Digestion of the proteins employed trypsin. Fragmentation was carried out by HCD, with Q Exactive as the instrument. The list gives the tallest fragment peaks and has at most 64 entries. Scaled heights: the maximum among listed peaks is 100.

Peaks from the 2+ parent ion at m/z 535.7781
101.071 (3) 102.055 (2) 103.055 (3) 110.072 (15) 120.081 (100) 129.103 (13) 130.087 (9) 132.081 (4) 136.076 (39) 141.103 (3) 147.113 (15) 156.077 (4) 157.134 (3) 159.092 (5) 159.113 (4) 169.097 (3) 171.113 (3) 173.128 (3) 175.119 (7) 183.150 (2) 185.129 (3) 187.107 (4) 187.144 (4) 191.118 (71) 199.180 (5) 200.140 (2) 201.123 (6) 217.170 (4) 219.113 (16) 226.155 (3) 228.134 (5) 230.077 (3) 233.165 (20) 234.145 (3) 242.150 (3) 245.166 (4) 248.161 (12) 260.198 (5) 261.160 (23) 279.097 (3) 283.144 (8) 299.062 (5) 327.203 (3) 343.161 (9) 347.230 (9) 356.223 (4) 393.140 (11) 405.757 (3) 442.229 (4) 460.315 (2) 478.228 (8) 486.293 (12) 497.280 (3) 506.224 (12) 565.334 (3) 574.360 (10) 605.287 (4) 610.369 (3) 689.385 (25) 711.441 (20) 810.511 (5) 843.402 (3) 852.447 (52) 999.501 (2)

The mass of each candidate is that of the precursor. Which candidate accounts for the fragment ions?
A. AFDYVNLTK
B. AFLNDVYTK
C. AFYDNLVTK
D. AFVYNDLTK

It is C, AFYDNLVTK. The b and y ion matches total 6 for A, 5 for B, 8 for C and 5 for D.

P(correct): 99%
Assigned peaks:
y(1): 147.113
y(2): 248.161
y(3): 347.230
y(4): 460.315
y(5): 574.360
y(6): 689.385
y(7): 852.447
b(2): 219.113
y(1)-H2O: 129.103
y(1)-NH3: 130.087
a(2): 191.118
int. VT-CO: 173.128
int. NL-CO: 200.140
int. VT: 201.123
int. NL: 228.134
int. DN: 230.077
int. YD: 279.097
int. NLV: 327.203
int. DNL: 343.161
int. YDN: 393.140
int. DNLV: 442.229
int. YDNL: 506.224
Imm-F: 120.081
Imm-Y: 136.076